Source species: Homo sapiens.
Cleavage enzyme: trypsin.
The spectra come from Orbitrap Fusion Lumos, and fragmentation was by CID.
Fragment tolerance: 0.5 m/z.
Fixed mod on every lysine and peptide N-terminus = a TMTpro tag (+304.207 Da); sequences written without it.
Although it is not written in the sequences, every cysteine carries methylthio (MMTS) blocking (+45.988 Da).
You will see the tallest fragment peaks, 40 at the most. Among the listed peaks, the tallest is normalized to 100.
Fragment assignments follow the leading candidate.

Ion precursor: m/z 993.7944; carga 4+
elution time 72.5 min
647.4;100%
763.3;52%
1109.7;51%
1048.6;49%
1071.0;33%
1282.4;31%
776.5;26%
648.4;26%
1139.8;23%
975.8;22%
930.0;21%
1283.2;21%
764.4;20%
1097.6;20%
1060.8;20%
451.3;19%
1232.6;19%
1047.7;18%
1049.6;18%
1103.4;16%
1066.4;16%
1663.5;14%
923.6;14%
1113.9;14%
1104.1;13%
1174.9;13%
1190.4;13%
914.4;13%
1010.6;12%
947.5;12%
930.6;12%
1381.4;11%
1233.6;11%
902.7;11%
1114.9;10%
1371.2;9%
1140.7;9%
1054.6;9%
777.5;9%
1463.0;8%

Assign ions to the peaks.
  451.3 y1
  647.4 y3
  648.4 y3 isotope
  763.3 b5
  764.4 b5 isotope
  776.5 y4
  777.5 y4 isotope
  914.4 y20^3+
  923.6 y5
  930.0 b13^2+ or y14^2+
  947.5 b7
  975.8 y22^3+
  1010.6 y6
  1048.6 b8
  1049.6 b8 isotope
  1071.0 y25^3+
  1097.6 y7
  1232.6 b10
  1233.6 b10 isotope
  1371.2 y20^2+
  1381.4 b22^2+
  1463.0 y22^2+
  1663.5 b27^2+

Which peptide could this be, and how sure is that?
GSVSQPSTPSPPKPTGIFQTSANSSFEPVK - confident, 99%

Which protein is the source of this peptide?
Protein transport protein Sec16A (SEC16A, O15027), residues 586 to 615.

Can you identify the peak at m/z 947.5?
The signal at m/z 947.5 corresponds to b7, namely the first 7 residues (GSVSQPS), charge 1+.

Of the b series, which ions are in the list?
b5, b7, b8, b10, b22 and b27.

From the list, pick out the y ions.
y1, y3, y4, y5, y6, y7, y20, y22 and y25.